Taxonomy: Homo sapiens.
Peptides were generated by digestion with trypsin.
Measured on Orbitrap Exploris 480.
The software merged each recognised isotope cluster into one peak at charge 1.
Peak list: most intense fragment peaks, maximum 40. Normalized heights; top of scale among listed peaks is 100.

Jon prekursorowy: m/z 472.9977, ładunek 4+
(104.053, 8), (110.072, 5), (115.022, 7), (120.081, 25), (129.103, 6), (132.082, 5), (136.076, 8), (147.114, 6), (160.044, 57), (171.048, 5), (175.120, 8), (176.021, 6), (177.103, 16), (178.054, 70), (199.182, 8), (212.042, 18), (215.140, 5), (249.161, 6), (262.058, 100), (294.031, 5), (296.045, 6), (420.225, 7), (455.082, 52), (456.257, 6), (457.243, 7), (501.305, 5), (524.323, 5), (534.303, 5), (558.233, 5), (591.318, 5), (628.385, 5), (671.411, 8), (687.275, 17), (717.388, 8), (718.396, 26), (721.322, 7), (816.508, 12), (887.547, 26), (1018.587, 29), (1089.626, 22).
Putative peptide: (+57.02)-FSHEEIAMATVTALRR (30%); alternatively FSH(+57.02)EEIAMATVTALRR (5%)
These differ only in where the modification sits.
Fragment matches (first sequence):
175.120: y1
816.508: y7
887.547: y8
1018.587: y9
1089.626: y10
558.233: b4
687.275: b5
177.103: a1
104.053: immonium M
110.072: immonium H
120.081: immonium F